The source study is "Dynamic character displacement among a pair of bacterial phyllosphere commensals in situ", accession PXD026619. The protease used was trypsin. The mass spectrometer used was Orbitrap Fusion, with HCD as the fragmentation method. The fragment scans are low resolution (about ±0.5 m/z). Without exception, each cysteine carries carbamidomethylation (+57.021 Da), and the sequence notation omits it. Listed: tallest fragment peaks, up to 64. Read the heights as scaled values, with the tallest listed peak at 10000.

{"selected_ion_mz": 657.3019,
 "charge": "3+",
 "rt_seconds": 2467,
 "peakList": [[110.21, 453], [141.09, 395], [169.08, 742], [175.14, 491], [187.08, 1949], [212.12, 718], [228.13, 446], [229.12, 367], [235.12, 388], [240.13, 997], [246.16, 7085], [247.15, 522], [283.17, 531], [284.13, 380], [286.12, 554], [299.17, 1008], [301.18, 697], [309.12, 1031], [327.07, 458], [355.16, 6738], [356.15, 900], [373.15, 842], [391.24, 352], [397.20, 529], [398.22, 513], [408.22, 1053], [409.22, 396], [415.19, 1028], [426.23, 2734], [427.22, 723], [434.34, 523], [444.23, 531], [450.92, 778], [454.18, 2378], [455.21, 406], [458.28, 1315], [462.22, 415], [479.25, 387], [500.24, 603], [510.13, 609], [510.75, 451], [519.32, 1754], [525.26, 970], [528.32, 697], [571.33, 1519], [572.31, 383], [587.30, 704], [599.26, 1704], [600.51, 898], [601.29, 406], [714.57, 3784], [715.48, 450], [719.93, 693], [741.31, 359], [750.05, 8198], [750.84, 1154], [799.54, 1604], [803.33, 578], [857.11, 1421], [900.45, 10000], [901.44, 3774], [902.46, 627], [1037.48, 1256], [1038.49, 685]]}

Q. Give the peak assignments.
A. 900.45: y8, 750.05: y13 2+, 246.16: y2, 355.16: b4-H2O, 714.57: y12 2+, 901.44: y8 iso1, 454.18: b5-H2O, 187.08: b2, 519.32: y9 2+, 799.54: y14 2+, 857.11: y15 2+, 458.28: y4, 1037.48: y9, 240.13: b3-H2O, 525.26: b6-H2O, 356.15: b4-H2O iso1, 373.15: b4, 450.92: y8 2+, 169.08: b2-H2O, 587.30: y5, 1038.49: y9 iso1, 803.33: y7, 444.23: a5, 175.14: y1, 110.21: imm H, 228.13: y2-H2O, 455.21: b5-H2O iso1

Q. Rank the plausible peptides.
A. EGADVAINYHPSEEPDAR
Match confidence: 99%
Competing matches: none found

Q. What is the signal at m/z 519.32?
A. m/z 519.32 is due to y9 2+, that is, the last 9 residues (HPSEEPDAR), charge 2+.

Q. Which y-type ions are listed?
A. y1, y2, y4, y5, y7, y8, y9, y12, y13, y14 and y15.

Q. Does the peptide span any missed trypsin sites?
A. No missed cleavages.